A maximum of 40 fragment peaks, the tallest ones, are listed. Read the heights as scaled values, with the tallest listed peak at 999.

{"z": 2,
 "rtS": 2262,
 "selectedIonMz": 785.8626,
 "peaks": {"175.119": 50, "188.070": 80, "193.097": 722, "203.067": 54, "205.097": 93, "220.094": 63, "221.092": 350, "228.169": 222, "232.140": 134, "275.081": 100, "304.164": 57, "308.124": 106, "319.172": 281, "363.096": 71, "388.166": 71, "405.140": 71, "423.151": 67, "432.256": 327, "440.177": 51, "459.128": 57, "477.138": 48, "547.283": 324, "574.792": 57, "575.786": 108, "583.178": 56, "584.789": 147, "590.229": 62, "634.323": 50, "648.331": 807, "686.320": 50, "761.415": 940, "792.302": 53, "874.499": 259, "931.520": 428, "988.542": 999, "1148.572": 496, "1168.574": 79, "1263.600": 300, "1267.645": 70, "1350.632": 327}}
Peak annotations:
y1	175.12
y2	232.14
y3	319.17
y4	432.26
y5	547.28
y6	648.33
y7	761.42
y8	874.50
y9	931.52
y10	988.54
y11	1148.57
y11²⁺	574.79
y12	1263.60
y13	1350.63
b2	221.09
b3	308.12
b4	423.15
b5	583.18
b4-H2O	405.14
b8-H2O	792.30
a2	193.10
int. SD	203.07
int. C(+57.02)GG	275.08
int. SDC(+57.02)	363.10
int. C(+57.02)GGL	388.17
First choice: GYSDC(+57.02)GGLLTDLSGR - 0.99
Modified residues: carbamidomethylation on C5
Elemental formula: C64H103N19O25S
Precursor mass error: +0.8 ppm
Backbone bonds with an ion: 13 of 14
From protein: CUB domain-containing protein (LOC102149178, A0A3Q2GSA0)
Taxon: Equus caballus
Residues whose order the peaks leave open: G1-Y2

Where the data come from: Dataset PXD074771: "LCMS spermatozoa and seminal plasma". The biological source of the sample is Equus caballus. Experimental condition: material: spermatozoa (semen pellet). Digestion of the proteins employed trypsin. The spectra come from Q Exactive HF, and fragmentation was by HCD.